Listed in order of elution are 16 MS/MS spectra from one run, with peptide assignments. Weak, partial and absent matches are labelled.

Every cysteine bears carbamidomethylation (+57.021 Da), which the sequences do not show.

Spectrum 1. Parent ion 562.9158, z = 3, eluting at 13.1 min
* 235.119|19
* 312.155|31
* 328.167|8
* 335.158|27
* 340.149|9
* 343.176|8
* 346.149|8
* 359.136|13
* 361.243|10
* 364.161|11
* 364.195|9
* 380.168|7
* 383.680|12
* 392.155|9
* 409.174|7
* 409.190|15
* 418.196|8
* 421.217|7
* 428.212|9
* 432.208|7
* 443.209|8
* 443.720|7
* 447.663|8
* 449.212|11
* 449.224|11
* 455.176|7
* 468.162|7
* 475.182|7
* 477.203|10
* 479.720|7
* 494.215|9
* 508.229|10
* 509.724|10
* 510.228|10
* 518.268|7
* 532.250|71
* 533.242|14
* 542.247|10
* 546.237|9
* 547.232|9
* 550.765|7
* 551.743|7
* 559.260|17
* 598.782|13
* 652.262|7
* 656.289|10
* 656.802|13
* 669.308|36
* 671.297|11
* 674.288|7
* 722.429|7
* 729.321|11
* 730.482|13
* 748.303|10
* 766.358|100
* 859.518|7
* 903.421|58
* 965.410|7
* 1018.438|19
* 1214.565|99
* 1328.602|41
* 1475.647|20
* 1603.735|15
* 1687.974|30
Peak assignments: y6 at 532.25, y7++ +H at 335.16, y8 +P at 766.36, y8++ at 383.68, y9 +H at 903.42, y11++ +VD at 559.26, y12 +P at 1214.57, y13 +N at 1328.60, y14 +M(+15.99) at 1475.65, b4 at 359.14, b7 +NPV at 669.31, b10 +DHP at 1018.44, b10++ at 509.72, y3-H2O at 343.18, y9-H2O++ at 443.21, y12-H2O++ at 598.78, y13-NH3++ at 656.29, y14-H2O++ at 729.32, b5-H2O at 455.18, b16-NH3++ at 748.30, HP internal at 235.12, PVD internal at 312.16, PVDH internal at 449.21, b10++ isotope at 510.23
Shortlist:
  GT(-18.01)AM(+15.99)NPVDHPHGGGEGR, moderate
Neutral mass: 1685.726 Da

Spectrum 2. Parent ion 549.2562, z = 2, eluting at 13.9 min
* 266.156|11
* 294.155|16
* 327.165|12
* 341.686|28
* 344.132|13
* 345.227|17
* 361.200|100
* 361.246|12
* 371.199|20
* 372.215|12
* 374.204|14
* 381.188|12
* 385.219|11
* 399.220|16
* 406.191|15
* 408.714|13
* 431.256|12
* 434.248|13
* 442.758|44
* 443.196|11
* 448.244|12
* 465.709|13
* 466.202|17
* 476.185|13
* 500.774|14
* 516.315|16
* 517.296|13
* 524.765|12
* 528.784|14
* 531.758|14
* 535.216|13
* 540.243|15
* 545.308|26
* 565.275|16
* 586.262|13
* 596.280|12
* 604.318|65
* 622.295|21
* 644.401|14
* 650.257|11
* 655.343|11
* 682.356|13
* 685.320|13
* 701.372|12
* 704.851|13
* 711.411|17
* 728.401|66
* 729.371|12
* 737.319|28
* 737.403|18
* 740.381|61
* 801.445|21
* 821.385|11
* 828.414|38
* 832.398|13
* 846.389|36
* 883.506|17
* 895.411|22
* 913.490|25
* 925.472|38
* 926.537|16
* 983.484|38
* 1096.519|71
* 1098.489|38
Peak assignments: y2 +WR at 361.20, y4 +KD at 604.32, y5++ +H at 371.20, y6 +S at 828.41, y7 +P at 925.47, b6 at 622.30, b7 +D at 737.32, y4-NH3++ at 294.16, y6-NH3++ at 406.19, b5-H2O at 476.19, HKD internal at 381.19, PSHKD internal at 565.28
Shortlist:
  DGPSHKDWR, very high
Chemical formula: C47H68N16O15 | Calculated mass: 1096.5050 Da | Explained intensity: 27% | Neutral mass: 1096.498 Da

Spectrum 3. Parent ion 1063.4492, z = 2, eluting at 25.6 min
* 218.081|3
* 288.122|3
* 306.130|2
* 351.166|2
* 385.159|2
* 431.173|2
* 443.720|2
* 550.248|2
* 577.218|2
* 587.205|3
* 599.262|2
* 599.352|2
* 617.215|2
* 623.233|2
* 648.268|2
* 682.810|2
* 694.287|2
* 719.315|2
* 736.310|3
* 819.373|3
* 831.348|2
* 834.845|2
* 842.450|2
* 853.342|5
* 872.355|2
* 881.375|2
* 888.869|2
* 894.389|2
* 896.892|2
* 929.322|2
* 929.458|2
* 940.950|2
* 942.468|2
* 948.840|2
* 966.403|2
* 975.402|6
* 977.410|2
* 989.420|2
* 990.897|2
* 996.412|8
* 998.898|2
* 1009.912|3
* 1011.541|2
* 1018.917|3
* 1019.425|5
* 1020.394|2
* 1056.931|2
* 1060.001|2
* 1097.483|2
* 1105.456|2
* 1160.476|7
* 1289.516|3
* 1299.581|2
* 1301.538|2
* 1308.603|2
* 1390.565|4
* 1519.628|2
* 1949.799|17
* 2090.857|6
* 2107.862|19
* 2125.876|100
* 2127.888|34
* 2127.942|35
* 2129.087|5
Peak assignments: y3 +ESA at 306.13, y7 at 694.29, y10 +THG at 989.42, y12 +NG at 1160.48, y13 +E at 1289.52, y14 +T at 1390.57, y18++ at 888.87, b6 at 623.23, b7 +L at 736.31, b9 +TE at 966.40, b15 at 1519.63, b19 at 1949.80, b19++ at 975.40, b20++ +S at 1018.92, y3-H2O at 288.12, y20-NH3++ at 1019.43, b20-H2O++ at 1009.91, precursor at 2125.88
Shortlist:
  ADYADSLTENGTHGSDSVESA, high
Chemical formula: C85H128N24O40 | Calculated mass: 2124.8720 Da | Explained intensity: 47% | Neutral mass: 2124.884 Da

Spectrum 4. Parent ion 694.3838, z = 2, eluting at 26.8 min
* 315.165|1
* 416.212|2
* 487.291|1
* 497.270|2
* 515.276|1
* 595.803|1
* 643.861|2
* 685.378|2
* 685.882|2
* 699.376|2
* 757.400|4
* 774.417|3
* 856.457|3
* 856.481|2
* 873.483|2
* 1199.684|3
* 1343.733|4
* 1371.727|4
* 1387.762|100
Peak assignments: y7 at 774.42, y8 +V at 873.48, y11 +LNV at 1199.68, y12++ +S at 643.86, b4 at 416.21, b5 +V at 515.28, b7 +VA at 685.38, y7-NH3 at 757.40, y8-NH3 at 856.46, b5-H2O at 497.27, precursor-NH3++ at 685.88, precursor at 1387.76
Shortlist:
  TSLNVVAGSDLRR, very high
Chemical formula: C57H102N20O20 | Calculated mass: 1386.7579 Da | Explained intensity: 89% | Neutral mass: 1386.753 Da

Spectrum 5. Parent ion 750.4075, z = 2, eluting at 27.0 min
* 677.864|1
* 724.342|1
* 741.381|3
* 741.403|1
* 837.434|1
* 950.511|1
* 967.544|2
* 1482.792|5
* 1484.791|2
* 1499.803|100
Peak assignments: y6 at 741.38, y8 +II at 967.54, y6-NH3 at 724.34, y7-NH3 at 837.43, y8-NH3 at 950.51, y11-NH3++ at 677.86, precursor-H2O++ at 741.40, precursor at 1499.80
Shortlist:
  GAQYIIIGHSERR, low
Neutral mass: 1498.800 Da

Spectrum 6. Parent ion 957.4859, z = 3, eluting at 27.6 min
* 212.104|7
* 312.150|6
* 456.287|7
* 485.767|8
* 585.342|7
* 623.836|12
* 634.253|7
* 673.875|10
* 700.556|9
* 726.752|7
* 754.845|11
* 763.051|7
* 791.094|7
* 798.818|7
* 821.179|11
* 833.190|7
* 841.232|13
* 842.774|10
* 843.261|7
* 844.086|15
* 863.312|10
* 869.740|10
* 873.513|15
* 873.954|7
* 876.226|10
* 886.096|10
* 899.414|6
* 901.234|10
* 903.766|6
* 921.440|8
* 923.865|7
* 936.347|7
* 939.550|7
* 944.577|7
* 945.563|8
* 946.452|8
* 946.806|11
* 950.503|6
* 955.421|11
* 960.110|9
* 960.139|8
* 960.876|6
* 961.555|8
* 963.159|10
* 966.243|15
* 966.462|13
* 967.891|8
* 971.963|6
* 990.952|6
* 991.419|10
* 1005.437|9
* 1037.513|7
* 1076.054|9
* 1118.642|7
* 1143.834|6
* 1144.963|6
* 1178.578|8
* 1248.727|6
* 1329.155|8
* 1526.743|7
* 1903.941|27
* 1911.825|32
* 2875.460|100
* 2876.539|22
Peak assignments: y7 at 873.51, y11++ at 623.84, y16++ at 873.95, b4 at 456.29, b8 at 950.50, b9 +S at 1037.51, y18-NH3 at 1903.94, b14-NH3++ at 754.85, b19-NH3++ at 990.95
Shortlist:
  ITQIEHEVSSSGQEVQSSAKEVTQLR, low
Neutral mass: 2869.436 Da

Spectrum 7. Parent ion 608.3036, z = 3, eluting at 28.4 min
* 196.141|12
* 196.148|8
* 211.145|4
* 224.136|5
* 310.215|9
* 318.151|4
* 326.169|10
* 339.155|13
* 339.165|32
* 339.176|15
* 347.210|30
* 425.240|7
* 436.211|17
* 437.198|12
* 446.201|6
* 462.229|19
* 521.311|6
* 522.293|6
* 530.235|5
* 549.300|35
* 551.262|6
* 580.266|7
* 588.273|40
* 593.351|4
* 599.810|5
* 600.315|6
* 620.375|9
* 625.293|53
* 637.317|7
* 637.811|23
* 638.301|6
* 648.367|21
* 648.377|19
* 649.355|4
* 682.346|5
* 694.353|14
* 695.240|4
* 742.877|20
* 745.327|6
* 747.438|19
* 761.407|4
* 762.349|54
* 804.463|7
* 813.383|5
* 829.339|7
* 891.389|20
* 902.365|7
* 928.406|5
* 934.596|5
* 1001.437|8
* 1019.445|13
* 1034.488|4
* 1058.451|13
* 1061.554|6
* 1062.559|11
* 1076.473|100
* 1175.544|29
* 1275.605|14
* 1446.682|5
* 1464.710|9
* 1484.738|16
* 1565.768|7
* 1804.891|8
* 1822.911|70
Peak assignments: y3 +TAR at 347.21, y4 +D at 462.23, y5 +Y at 625.29, y6 +H at 762.35, y7 +E at 891.39, y7++ at 446.20, y8 +Q at 1019.45, y9 +G at 1076.47, y10 +V at 1175.54, y10++ at 588.27, y11++ +V at 637.81, y12++ +L at 694.35, y13 +P at 1484.74, y13++ at 742.88, b3 +QLD(-18.01) at 339.17, b4 +P at 436.21, b5 +L at 549.30, b6 +V at 648.37, b7 +V at 747.44, b8 +G at 804.46, b10 +QE at 1061.55, b11++ +H at 599.81, y6-NH3 at 745.33, y7-H2O++ at 437.20, y8-H2O at 1001.44, y9-H2O at 1058.45, y9-NH3++ at 530.24, b2-H2O at 224.14, a6 at 620.38, precursor at 1822.91, PL internal at 211.15, b11++ isotope at 600.32
Shortlist:
  QLD(-18.01)PLVVGQEHYDTAR, high
Chemical formula: C80H123N23O26 | Calculated mass: 1821.9010 Da | Explained intensity: 75% | Neutral mass: 1821.889 Da

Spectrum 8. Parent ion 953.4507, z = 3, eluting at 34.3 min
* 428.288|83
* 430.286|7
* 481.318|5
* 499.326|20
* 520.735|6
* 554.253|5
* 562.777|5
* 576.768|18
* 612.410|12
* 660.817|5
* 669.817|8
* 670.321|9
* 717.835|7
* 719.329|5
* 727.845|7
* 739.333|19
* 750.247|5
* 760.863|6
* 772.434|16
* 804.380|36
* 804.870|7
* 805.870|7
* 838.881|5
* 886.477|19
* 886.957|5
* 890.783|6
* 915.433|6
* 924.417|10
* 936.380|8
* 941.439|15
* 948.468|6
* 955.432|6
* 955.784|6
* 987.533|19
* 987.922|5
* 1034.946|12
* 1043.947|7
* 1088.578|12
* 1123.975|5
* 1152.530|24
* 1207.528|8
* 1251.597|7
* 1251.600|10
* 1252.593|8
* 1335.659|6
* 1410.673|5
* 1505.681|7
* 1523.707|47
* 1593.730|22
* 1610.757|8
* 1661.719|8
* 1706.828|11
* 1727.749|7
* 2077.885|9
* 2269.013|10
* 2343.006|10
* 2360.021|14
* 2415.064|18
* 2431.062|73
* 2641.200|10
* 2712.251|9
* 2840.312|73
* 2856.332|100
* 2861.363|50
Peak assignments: y4 at 428.29, y5 +A at 499.33, y6 +L at 612.41, y7 +C at 772.43, y8 +N at 886.48, y9 +T at 987.53, y10 +T at 1088.58, y12 +SC at 1335.66, y14++ +NA at 760.86, y15++ +S at 804.38, y16 +V at 1706.83, y25+++ at 915.43, b6 at 739.33, b8 +GQ at 924.42, b10 +DI at 1152.53, b10++ at 576.77, b11 +V at 1251.60, b12++ +S at 669.82, b14 +NA at 1523.71, b15 +S at 1610.76, b15++ at 805.87, b19++ at 1043.95, b20++ +C at 1123.98, b21 +L at 2360.02, b22 +A at 2431.06, b24 +PL at 2641.20, b25 +A at 2712.25, b12-H2O++ at 660.82, b13-H2O++ at 717.84, b14-H2O at 1505.68, b15-NH3 at 1593.73, b19-H2O++ at 1034.95, b21-NH3 at 2343.01, b22-NH3++ at 1207.53, b12++ isotope at 670.32, b11 isotope at 1252.59
Shortlist:
  NFDKYAGQDIVSNASCTTNCLAPLAK, very high
Chemical formula: C121H192N34O42S2 | Calculated mass: 2857.3375 Da | Explained intensity: 60% | Neutral mass: 2857.330 Da

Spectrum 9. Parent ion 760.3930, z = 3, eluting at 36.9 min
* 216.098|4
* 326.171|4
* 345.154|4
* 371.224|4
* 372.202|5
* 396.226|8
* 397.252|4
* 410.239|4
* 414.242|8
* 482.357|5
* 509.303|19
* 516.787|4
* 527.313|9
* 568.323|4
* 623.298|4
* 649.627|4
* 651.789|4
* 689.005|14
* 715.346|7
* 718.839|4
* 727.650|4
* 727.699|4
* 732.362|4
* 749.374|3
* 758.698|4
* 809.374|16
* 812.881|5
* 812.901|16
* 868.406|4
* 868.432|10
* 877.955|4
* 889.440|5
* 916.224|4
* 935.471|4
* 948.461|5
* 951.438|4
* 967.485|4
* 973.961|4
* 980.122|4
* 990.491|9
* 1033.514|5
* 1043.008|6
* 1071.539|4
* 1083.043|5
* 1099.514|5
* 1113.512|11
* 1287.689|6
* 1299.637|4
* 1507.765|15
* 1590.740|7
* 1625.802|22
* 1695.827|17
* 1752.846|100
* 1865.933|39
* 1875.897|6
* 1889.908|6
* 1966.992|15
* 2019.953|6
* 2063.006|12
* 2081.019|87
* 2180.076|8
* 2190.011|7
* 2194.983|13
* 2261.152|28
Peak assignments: y13 at 1299.64, y16++ +PID at 812.90, y17 +A at 1695.83, y18 +G at 1752.85, y19 +L at 1865.93, y20 +T at 1966.99, y21 +N at 2081.02, y22 +V at 2180.08, b4 at 414.24, b5 +L at 527.31, y18-NH3++ at 868.41, y21-H2O at 2063.01, b4-H2O at 396.23, b5-H2O at 509.30, NT internal at 216.10, PID internal at 326.17
Shortlist:
  VVNTLGAPIDGKGPLDHDGFSAV, high
Chemical formula: C101H159N27O33 | Calculated mass: 2278.1594 Da | Explained intensity: 53% | Neutral mass: 2278.157 Da

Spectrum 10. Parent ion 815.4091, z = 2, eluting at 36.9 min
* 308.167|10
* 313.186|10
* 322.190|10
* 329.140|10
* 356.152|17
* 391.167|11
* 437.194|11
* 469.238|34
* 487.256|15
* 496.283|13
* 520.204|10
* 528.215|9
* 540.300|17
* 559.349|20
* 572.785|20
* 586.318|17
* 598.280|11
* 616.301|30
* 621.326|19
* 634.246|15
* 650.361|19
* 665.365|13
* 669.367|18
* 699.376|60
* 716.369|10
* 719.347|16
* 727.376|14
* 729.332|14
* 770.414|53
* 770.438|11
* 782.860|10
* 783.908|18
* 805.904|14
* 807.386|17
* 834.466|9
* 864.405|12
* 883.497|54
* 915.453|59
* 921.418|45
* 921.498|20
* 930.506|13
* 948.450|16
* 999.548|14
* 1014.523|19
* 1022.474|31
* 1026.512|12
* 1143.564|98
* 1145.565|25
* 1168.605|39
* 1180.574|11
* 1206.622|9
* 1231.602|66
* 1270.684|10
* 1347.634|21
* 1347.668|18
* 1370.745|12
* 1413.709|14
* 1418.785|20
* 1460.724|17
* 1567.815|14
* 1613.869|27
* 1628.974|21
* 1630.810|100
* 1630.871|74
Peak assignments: y2 +FR at 322.19, y5 +EYL at 727.38, y7 +TS at 915.45, y8 +V at 1014.52, y9 +E at 1143.56, b5 at 487.26, b4-H2O at 356.15, b5-H2O at 469.24, b6-H2O at 598.28
Shortlist:
  SGQTIEVTSEYLFR, high
Chemical formula: C72H112N18O25 | Calculated mass: 1628.8046 Da | Explained intensity: 19% | Neutral mass: 1628.804 Da

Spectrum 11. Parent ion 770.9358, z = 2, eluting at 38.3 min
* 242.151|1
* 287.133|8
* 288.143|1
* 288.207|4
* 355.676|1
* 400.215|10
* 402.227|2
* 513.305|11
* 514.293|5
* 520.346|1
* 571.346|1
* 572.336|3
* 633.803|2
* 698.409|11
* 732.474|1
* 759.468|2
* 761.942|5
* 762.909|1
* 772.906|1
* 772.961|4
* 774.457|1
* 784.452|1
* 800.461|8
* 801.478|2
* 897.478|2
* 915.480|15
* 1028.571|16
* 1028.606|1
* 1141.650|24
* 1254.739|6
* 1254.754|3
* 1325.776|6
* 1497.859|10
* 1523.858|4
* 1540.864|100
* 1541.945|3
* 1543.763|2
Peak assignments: y2 +IR at 288.21, y4 +PE at 514.29, y7 +TKG at 800.46, y8 +D at 915.48, y9 +L at 1028.57, y10 +L at 1141.65, y11 +I at 1254.74, y12 +A at 1325.78, b3 +(+43.01)-TAA at 287.13, b4 +I at 400.22, b5 +L at 513.31, y8-H2O at 897.48, precursor-H2O++ at 761.94, precursor at 1540.86
Shortlist:
  (+43.01)-TAAILLDTKGPEIR, high
Chemical formula: C67H117N19O22 | Calculated mass: 1539.8621 Da | Explained intensity: 78% | Neutral mass: 1539.857 Da

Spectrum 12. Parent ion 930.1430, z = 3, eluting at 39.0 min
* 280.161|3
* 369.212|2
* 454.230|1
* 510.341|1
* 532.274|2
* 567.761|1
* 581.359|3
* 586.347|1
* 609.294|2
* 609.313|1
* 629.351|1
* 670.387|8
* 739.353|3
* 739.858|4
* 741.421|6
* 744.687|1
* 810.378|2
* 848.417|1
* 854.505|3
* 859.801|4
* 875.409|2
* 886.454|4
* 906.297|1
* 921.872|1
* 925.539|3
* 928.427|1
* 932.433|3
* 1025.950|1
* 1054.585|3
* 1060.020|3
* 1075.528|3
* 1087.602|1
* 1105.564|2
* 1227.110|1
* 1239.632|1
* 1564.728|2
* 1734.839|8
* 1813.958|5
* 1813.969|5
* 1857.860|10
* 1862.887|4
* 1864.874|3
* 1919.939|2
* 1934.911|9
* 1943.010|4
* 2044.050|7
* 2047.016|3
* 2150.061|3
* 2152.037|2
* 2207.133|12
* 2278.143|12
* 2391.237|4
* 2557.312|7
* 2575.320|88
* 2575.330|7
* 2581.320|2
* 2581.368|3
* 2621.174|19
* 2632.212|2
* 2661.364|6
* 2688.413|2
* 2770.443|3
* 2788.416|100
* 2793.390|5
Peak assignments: y6 at 670.39, y7 +A at 741.42, y8 +I at 854.51, y9 +A at 925.54, y10 +E at 1054.59, y21 at 2150.06, y21++ at 1075.53, y22 +K at 2278.14, b5 at 454.23, b15++ at 739.35, b16 +S at 1564.73, b18 +AV at 1734.84, b19++ +E at 932.43, b20 +A at 1934.91, b22++ +IA at 1060.02, precursor at 2788.42, b15++ isotope at 739.86
Shortlist:
  GAPIDGKGPLDHDGFSAVEAIAPGVIER, high
Chemical formula: C123H194N34O40 | Calculated mass: 2787.4192 Da | Explained intensity: 41% | Neutral mass: 2787.407 Da

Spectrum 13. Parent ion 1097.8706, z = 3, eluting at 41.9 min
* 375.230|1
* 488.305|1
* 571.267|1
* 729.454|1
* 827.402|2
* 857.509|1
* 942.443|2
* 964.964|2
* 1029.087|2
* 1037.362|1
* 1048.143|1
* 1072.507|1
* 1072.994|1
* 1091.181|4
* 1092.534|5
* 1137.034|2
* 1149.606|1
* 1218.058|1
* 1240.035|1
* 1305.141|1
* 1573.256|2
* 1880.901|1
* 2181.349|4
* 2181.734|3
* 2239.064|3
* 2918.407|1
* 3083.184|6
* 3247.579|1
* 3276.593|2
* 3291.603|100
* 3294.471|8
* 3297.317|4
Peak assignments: y3 +DIK at 375.23, y4 +L at 488.31, y6 +QL at 729.45, y7 +Q at 857.51, y9 +EY at 1149.61, y18 at 2239.06, b5 at 571.27, b20++ at 1218.06, b26++ at 1573.26, precursor at 3291.60
Shortlist:
  ALEEQLQQIRAETECQNTEYQQLLDIK, high
Chemical formula: C139H227N39O51S | Calculated mass: 3290.6089 Da | Explained intensity: 67% | Neutral mass: 3290.590 Da

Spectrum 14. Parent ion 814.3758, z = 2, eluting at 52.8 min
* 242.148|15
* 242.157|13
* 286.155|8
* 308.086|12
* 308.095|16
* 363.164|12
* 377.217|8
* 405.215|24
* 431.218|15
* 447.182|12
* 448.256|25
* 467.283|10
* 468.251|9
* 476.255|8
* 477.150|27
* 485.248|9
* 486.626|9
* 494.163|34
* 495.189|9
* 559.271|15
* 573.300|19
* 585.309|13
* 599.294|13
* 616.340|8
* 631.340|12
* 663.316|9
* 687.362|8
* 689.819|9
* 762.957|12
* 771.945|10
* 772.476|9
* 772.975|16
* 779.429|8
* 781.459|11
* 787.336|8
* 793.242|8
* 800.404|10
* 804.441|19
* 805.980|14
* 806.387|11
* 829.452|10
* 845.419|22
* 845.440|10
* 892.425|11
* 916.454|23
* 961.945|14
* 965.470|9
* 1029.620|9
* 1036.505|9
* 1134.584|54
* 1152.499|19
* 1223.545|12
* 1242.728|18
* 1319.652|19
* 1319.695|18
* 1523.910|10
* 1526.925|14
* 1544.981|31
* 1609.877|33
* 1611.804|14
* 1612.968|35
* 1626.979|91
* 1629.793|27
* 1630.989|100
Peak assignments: y2 +CE at 308.10, y3 +W at 494.16, y9 at 1152.50, y10 +A at 1223.55, b3 +GLA at 242.15, b4 +Y at 405.22, b5 +A at 476.26, b6 +P at 573.30, b11 at 1134.58, a4 at 377.22, a5 at 448.26
Shortlist:
  GLAYAPYADLVWCE, moderate
Neutral mass: 1626.737 Da

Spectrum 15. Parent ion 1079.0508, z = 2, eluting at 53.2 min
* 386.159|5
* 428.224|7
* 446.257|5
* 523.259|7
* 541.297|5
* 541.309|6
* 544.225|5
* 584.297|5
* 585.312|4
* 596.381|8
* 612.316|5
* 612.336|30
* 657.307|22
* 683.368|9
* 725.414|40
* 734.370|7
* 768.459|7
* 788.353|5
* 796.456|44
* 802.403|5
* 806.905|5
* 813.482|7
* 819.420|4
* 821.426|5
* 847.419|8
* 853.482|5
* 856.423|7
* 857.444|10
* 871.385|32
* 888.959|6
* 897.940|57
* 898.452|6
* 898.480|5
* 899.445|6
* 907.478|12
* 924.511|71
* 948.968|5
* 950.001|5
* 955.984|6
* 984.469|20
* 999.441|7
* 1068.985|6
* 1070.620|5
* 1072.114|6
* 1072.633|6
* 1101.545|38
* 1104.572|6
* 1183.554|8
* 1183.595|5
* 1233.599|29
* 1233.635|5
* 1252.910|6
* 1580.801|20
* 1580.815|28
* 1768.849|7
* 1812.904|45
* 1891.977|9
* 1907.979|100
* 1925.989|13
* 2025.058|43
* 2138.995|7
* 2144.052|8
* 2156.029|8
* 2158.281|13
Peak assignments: y4 at 446.26, y7 +ELM at 819.42, y11 at 1233.60, b5 at 541.30, b6 +A at 612.34, b7 +L at 725.41, b8 +A at 796.46, b9 +Q at 924.51, b15 at 1580.82, b17 +MT at 1812.90, b18 +L at 1925.99, b19 +V at 2025.06, y7-NH3 at 802.40, b9-NH3 at 907.48, b18-H2O at 1907.98, a8 at 768.46, PTTDE internal at 544.23, PTTDEL internal at 657.31
Shortlist:
  VLAEQALAQPTTDELMTLVN, very high
Chemical formula: C93H157N23O33S | Calculated mass: 2156.1035 Da | Explained intensity: 54% | Neutral mass: 2156.087 Da

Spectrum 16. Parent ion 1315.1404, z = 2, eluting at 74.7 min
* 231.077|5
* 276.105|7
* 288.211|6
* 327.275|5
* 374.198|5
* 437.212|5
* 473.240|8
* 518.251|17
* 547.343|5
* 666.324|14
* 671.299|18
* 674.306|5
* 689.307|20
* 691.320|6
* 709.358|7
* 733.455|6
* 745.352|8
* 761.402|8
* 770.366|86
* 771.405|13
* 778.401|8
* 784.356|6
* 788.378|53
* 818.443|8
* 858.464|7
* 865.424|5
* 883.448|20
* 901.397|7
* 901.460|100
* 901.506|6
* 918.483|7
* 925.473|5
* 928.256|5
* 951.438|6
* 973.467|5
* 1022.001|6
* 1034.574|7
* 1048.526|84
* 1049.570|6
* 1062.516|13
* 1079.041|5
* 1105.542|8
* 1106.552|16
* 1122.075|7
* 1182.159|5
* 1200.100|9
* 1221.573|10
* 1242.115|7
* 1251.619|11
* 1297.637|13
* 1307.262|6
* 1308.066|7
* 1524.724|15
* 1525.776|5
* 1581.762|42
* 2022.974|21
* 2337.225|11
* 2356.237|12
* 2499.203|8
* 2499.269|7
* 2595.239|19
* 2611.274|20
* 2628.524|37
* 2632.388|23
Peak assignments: y4 at 518.25, y6 +LF at 778.40, y7 +F at 925.47, y12 at 1524.72, y13 +G at 1581.76, y18++ at 1079.04, y22 at 2499.27, b5 at 473.24, b7 +DT at 689.31, b8 +V at 788.38, b9 +L at 901.46, b10 +F at 1048.53, b11 +G at 1105.54, b7-H2O at 671.30, b8-H2O at 770.37, b9-H2O at 883.45
Shortlist:
  (+43.01)-STGIADTVLFGPEPEFFLFDDIR, very low
Neutral mass: 2628.266 Da

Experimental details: The study's record names Saccharomyces cerevisiae and Escherichia coli str. K-12 substr. W3110. Sample conditions: extract: newly synthesised protein eluate (amino acid-blocked streptavidin beads). Proteolysis was carried out with trypsin. Instrument: Bruker Daltonics timsTOF series.